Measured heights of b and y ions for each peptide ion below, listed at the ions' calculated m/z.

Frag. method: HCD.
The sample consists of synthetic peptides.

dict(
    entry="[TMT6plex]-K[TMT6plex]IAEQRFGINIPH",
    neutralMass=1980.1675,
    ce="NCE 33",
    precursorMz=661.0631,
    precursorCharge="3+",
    peaks={156.077: (440, "y1"), 253.130: (660, "y2"), 294.218: (20, "b1²⁺"), 350.760: (20, "b2²⁺"), 366.214: (10, "y3"), 386.278: (20, "b3²⁺"), 450.800: (30, "b4²⁺"), 514.829: (10, "b5²⁺"), 541.299: (20, "y9²⁺"), 587.428: (30, "b1"), 592.879: (30, "b6²⁺"), 694.924: (30, "b8²⁺"), 700.512: (20, "b2"), 751.466: (80, "b9²⁺"), 771.549: (10, "b3"), 808.488: (1000, "b10²⁺"), 865.030: (320, "b11²⁺"), 900.592: (50, "b4")}
)

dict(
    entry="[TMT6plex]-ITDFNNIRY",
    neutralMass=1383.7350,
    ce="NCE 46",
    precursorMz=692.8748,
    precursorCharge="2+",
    peaks={182.081: (10, "y1"), 338.182: (70, "y2"), 343.254: (250, "b1"), 444.302: (120, "b2"), 451.266: (50, "y3"), 559.329: (1000, "b3"), 565.309: (30, "y4"), 679.352: (30, "y5"), 706.397: (280, "b4"), 820.440: (300, "b5"), 826.421: (310, "y6"), 934.483: (150, "b6"), 941.448: (30, "y7"), 1042.495: (40, "y8")}
)

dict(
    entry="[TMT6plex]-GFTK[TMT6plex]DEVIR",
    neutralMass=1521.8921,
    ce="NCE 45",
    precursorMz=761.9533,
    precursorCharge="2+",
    peaks={175.119: (1000, "y1"), 287.192: (280, "b1"), 288.203: (120, "y2"), 387.271: (270, "y3"), 434.260: (190, "b2"), 446.786: (30, "b4²⁺"), 504.300: (340, "b5²⁺"), 516.314: (830, "y4"), 535.308: (140, "b3"), 568.821: (280, "b6²⁺"), 618.355: (70, "b7²⁺"), 618.861: (20, "y8²⁺"), 631.341: (100, "y5"), 674.897: (10, "b8²⁺"), 892.566: (40, "b4"), 988.599: (30, "y6"), 1007.593: (240, "b5"), 1089.646: (30, "y7"), 1136.635: (100, "b6"), 1236.715: (20, "y8")}
)

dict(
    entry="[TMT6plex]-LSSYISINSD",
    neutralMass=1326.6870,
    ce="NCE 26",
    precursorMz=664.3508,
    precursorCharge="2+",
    peaks={134.045: (20, "y1"), 221.077: (220, "y2"), 335.120: (260, "y3"), 343.254: (20, "b1"), 448.204: (30, "y4"), 517.318: (60, "b3"), 535.236: (60, "y5"), 680.382: (420, "b4"), 793.466: (860, "b5"), 880.498: (1000, "b6"), 993.582: (680, "b7"), 1107.625: (320, "b8")}
)

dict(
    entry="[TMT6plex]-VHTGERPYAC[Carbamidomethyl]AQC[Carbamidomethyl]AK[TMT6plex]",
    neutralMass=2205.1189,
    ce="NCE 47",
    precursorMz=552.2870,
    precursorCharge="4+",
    peaks={224.160: (10, "y2²⁺"), 233.652: (120, "b2²⁺"), 284.176: (50, "b3²⁺"), 303.842: (10, "b6³⁺"), 304.175: (40, "y3²⁺"), 312.687: (20, "b4²⁺"), 329.239: (550, "b1"), 336.193: (20, "b7³⁺"), 368.205: (10, "y4²⁺"), 376.276: (1000, "y1"), 377.208: (30, "b5²⁺"), 390.547: (30, "b8³⁺"), 414.226: (50, "b9³⁺"), 447.313: (880, "y2"), 455.259: (200, "b6²⁺"), 466.298: (240, "b2"), 503.785: (30, "b7²⁺"), 567.345: (30, "b3"), 585.317: (250, "b8²⁺"), 607.344: (790, "y3"), 620.835: (260, "b9²⁺"), 624.367: (20, "b4"), 700.851: (120, "b10²⁺"), 735.402: (40, "y4"), 736.369: (40, "b11²⁺"), 753.409: (50, "b5")}
)